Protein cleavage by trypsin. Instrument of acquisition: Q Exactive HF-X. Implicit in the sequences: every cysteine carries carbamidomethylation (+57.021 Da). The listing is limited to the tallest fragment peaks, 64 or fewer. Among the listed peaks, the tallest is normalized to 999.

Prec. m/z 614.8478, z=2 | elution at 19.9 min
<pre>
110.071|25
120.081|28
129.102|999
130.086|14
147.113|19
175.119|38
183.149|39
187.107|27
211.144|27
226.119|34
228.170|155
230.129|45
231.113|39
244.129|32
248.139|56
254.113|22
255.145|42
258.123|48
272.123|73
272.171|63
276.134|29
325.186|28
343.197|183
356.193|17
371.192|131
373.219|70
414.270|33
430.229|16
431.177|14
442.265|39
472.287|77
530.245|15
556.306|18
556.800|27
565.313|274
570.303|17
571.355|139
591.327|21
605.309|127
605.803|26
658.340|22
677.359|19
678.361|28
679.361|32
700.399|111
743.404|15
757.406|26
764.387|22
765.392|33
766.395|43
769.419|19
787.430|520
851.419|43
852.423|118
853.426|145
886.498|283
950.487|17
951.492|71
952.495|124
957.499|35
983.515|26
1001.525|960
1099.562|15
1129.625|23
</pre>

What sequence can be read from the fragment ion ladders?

With a charge of 2+, the precursor at m/z 614.8478 amounts to 1227.681 Da as a neutral molecule.

y ladder as read from the C-terminus, with water plus a proton (19.018) as the base:
y1 175.119: +156.101 = R
y2 272.171: +97.052 = P
y3 373.219: +101.048 = T
y4 472.287: +99.068 = V
y5 571.355: +99.068 = V
y6 700.399: +129.044 = E
y7 787.430: +87.031 = S
y8 886.498: +99.068 = V
y9 1001.525: +115.027 = D
y10 1129.625: +128.100 = K
Interval from the last y ion to the full peptide (MH+): 99.06 = V

From the N-terminus, the b series, with one proton (1.007) as its origin:
b2 228.170: +227.163 = a gap (could be K + V, in either order)
b3 343.197: +115.027 = D
b4 442.265: +99.068 = V
b6 658.340: +216.075 = a gap (could be D + T, or E + S, in either order)
b7 757.406: +99.066 = V

VKDVSEVVTPR is the matched peptide, and its calculated mass is 1227.682 Da.

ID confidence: firm, 99%
Peak assignments: y9 at 1001.525; y7 at 787.430; y8 at 886.498; y10 2+ at 565.313; b3 at 343.197; b2 at 228.170; y5 at 571.355; y6 at 700.399; y4 at 472.287; y3 at 373.219; y2 at 272.171; y2-NH3 at 255.145; b4 at 442.265; y1 at 175.119; a4 at 414.270; internal-KD at 244.129; b3-H2O at 325.186; b2-NH3 at 211.144; y10-NH3 2+ at 556.800; internal-VS at 187.107; b7 at 757.406; y9-H2O at 983.515; y10 at 1129.625; b6 at 658.340; y7-H2O at 769.419; y10-H2O 2+ at 556.306; y3-NH3 at 356.193; internal-KDVS at 430.229; internal-DVSE at 431.177